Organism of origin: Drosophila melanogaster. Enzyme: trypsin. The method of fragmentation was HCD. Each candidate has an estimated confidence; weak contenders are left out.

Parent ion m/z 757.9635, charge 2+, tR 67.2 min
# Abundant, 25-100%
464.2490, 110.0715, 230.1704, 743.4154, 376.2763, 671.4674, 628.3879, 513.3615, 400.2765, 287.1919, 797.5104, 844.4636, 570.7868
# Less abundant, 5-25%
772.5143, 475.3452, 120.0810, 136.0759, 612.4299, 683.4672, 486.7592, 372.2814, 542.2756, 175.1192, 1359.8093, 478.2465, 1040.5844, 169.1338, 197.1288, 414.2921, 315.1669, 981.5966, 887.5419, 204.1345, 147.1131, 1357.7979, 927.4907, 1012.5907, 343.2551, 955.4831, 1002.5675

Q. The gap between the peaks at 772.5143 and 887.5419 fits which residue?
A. That is a gap of 115.0276, so it matches aspartate (D) (residue mass 115.0269).

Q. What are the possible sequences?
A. (tmt)-GLLDDTPVVK(tmt), probability 99%

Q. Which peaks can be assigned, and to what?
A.
376.28: y1
475.35: y2
671.47: y4
772.51: y5
887.54: y6
1002.57: y7
287.19: b1
400.28: b2
513.36: b3
628.39: b4
743.42: b5
844.46: b6
1040.58: b8
372.28: a2
1012.59: a8
230.17: cleaved tag

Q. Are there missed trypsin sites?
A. No.

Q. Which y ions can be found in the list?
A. y1, y2, y4, y5, y6 and y7.